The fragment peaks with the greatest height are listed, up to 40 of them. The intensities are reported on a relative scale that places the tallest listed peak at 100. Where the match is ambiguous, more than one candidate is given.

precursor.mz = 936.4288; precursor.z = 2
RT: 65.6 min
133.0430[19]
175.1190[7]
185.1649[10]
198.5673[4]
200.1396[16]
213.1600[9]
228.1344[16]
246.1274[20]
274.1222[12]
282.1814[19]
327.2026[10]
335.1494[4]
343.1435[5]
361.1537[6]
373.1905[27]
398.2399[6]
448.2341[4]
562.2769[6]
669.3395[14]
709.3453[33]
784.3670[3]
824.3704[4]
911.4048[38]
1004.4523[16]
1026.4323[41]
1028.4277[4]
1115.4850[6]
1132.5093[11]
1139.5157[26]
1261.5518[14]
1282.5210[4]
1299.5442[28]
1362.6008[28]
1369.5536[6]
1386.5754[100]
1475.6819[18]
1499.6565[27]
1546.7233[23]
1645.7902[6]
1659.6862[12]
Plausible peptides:
  VLC[+57.0215]ISC[+57.0215]IDSDFNLC[+57.0215]R	99%
Mods: carbamidomethylation on C3, carbamidomethylation on C6 and carbamidomethylation on C14 | Elemental formula: C77H126N22O26S3 | Precursor mass error: +2.9 ppm | Intensity explained: 68% | Bond coverage: 13 of 14 | Protein: Phosphoribosylamine--glycine ligase (purD, A0A0B7GZP3) | Position in protein: 378-392
Marked peaks:
ion	m/z
y11	1386.58
y8	1026.43
y7	911.40
y5	709.35
y10	1299.54
b3	373.19
y12	1499.66
y9	1139.52
int LC[+57.0215]-CO	246.13
imm C(cam)	133.04
int LC[+57.0215]	274.12
y13	1659.69
a2	185.16
b2	213.16
y1	175.12
y4	562.28
y11-NH3	1369.55
int C[+57.0215]IS	361.15
int C[+57.0215]IS-H2O	343.14
y2	335.15
y3	448.23
y6	824.37
y10-NH3	1282.52
Probable second peptide in the scan: NIVALTEQGYDLYSMR/2 at m/z 936.96, with b2 228.13, b3 327.20, b4 398.24, y5 669.34, y6 784.37, y8 1004.45, y9 1132.51, y10 1261.55, y11 1362.60, y12 1475.68, y13 1546.72, y14 1645.79

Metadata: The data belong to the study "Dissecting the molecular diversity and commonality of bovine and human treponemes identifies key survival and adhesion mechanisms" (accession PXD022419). The protease here was trypsin. Acquisition was done on Q Exactive.